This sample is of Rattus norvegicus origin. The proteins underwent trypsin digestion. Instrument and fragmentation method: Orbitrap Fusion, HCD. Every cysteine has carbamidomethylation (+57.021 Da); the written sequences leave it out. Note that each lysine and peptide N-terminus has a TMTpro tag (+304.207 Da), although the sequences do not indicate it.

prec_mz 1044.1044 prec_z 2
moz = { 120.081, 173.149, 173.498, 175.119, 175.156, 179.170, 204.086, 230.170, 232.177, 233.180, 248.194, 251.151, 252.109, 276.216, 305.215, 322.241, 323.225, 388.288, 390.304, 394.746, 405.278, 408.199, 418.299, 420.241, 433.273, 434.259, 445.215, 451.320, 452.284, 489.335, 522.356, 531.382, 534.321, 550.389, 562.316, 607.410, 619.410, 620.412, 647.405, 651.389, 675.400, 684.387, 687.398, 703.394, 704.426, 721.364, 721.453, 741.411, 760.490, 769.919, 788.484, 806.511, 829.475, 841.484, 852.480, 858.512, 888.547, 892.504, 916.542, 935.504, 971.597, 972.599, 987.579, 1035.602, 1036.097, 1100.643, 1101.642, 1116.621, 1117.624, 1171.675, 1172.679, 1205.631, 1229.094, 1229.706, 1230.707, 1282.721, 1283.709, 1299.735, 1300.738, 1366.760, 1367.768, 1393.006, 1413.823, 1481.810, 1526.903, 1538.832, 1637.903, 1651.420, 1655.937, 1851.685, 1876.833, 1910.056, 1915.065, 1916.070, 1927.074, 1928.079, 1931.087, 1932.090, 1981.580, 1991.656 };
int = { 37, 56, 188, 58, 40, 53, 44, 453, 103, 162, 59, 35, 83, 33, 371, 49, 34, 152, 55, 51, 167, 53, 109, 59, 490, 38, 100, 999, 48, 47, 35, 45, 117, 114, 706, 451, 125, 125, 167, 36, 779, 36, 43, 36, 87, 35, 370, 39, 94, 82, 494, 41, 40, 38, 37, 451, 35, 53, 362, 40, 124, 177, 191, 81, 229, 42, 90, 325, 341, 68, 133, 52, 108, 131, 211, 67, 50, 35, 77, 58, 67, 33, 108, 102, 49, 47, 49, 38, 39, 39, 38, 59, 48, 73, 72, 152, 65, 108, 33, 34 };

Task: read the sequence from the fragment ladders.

The neutral mass calculated from the precursor m/z 1044.1044 and charge 2+ is 2086.194 Da.

The y-ion series, read from the C-terminus, with a start of 19.018 (water plus a proton):
y1 451.320: +432.302 = K(+304.21)
y2 550.389: +99.069 = V
y3 607.410: +57.021 = G
y4 721.453: +114.043 = N
y5 858.512: +137.059 = H
y6 971.597: +113.085 = L/I
y7 1100.643: +129.046 = E
y8 1171.675: +71.032 = A
y9 1299.735: +128.060 = Q
Delta (MH+ - last y): 787.47 = an unresolved gap

Here is the b series, read from the N-terminus and starting from a proton (1.007):
b1 433.273: +432.266 = Q with the terminal +304.21
b2 562.316: +129.043 = E
b3 675.400: +113.084 = L/I
b4 788.484: +113.084 = L/I
b5 916.542: +128.058 = Q
b6 987.579: +71.037 = A
b7 1116.621: +129.042 = E
b8 1229.706: +113.085 = L/I
b9 1366.760: +137.054 = H

Match = QELIQAEIHNGVK, mass (calc.) = 2086.203 Da. The masses do not tell L from I, so that choice is not read from the ladders.

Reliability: 0.99
Fragment ions: {"internal-IH": 251.151, "internal-HN": 252.109, "cleaved tag": 305.215, "a1": 405.278, "internal-HNGV": 408.199, "b1": 433.273, "y1": 451.320, "a2": 534.321, "y2": 550.389, "b2": 562.316, "y3": 607.410, "a3": 647.405, "b3": 675.400, "y4-17": 704.426, "y4": 721.453, "a4": 760.490, "b4": 788.484, "y5-17": 841.484, "y5": 858.512, "a5": 888.547, "b5": 916.542, "y6": 971.597, "b6": 987.579, "precursor-17^2": 1035.602, "y7": 1100.643, "b7": 1116.621, "b7 isotope": 1117.624, "y8": 1171.675, "b8": 1229.706, "y9": 1299.735, "b9": 1366.760, "b9 isotope": 1367.768}